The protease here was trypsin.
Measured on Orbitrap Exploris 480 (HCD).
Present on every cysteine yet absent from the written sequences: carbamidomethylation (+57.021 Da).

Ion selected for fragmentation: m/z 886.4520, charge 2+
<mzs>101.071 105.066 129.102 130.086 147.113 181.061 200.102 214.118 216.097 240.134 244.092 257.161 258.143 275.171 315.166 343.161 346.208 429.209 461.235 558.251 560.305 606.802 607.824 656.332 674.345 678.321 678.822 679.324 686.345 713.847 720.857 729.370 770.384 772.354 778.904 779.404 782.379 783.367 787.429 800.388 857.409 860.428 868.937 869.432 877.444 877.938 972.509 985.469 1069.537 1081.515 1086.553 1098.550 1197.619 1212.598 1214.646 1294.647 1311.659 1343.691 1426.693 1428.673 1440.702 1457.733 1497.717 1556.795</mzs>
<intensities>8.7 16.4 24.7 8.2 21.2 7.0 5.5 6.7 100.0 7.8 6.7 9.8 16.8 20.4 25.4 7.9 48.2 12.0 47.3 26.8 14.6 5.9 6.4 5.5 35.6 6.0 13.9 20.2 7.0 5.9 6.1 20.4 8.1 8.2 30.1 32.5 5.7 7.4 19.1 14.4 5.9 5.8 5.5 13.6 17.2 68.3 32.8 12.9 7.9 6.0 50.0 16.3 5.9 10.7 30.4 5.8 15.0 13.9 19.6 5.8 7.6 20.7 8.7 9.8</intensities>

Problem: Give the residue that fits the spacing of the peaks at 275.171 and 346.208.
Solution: The peaks are 71.037 apart, matching alanine (A) with residue mass 71.037.

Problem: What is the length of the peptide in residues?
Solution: Residues: 16.

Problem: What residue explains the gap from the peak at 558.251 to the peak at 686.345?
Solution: The gap equals 128.094 and corresponds to lysine (K), which has a residue mass of 128.095.

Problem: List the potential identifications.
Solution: {"SQVNEKNGQINVDAQK": "99%"}

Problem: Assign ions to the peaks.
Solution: b2 = 216.10, p-NH3^2+ = 877.94, y10 = 1086.55, y3 = 346.21, y4 = 461.24, y6 = 674.35, y9 = 972.51, y14^2+ 13C = 779.40, y11 = 1214.65, y14^2+ = 778.90, b5 = 558.25, b3 = 315.17, y1-H2O = 129.10, y1 = 147.11, y13 = 1457.73, y2 = 275.17, y13^2+ = 729.37, b13 = 1426.69, y7 = 787.43, p-H2O^2+ = 877.44, y2-NH3 = 258.14, b10 = 1098.55, b12 = 1311.66, y5 = 560.31, b7 = 800.39, y12 = 1343.69, b9 = 985.47, b4 = 429.21, b11 = 1212.60, y2-H2O = 257.16, y14 = 1556.80, b14 = 1497.72, immonium Q = 101.07, y1-NH3 = 130.09, y14-NH3^2+ = 770.38, int(VNE) = 343.16, y13-NH3 = 1440.70, b7-NH3 = 783.37, b6 = 686.35, int(VN) = 214.12, int(NE) = 244.09, y11^2+ = 607.82, y13-NH3^2+ = 720.86, b10-NH3 = 1081.52, b11^2+ = 606.80, y11-NH3 = 1197.62, b13^2+ = 713.85, b8 = 857.41, b12-NH3 = 1294.65, b7-H2O = 782.38, b12^2+ = 656.33, int(AQ) = 200.10

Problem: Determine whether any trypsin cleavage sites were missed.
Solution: Uncut after K6; total 1.

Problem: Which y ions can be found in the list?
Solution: y1, y2, y3, y4, y5, y6, y7, y9, y10, y11, y12, y13 and y14.

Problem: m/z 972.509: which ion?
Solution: Peak m/z 972.509 -> y9: the last 9 residues (GQINVDAQK), charge 1+.